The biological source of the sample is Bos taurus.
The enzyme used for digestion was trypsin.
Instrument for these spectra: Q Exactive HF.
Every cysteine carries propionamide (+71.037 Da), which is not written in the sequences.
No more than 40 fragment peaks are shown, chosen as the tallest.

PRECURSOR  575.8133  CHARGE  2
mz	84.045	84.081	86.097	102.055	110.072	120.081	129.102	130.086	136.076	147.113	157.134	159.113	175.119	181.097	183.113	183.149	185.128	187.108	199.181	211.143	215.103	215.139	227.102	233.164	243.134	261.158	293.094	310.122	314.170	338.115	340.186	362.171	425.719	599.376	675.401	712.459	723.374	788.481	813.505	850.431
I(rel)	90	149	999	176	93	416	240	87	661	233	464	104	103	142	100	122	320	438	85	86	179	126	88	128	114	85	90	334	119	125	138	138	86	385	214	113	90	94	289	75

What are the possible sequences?
YCTLPEILK, 0.99

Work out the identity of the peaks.
147.113	y1
599.376	y5
712.459	y6
813.505	y7
338.115	b2
129.102	y1-H2O
130.086	y1-NH3
310.122	a2
340.186	int LPE
84.045	imm. E-H2O
84.081	imm. K-NH3
86.097	imm. L/I
102.055	imm. E
136.076	imm. Y

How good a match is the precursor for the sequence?
From the calculated m/z, 575.8125, an error of +1.4 ppm follows.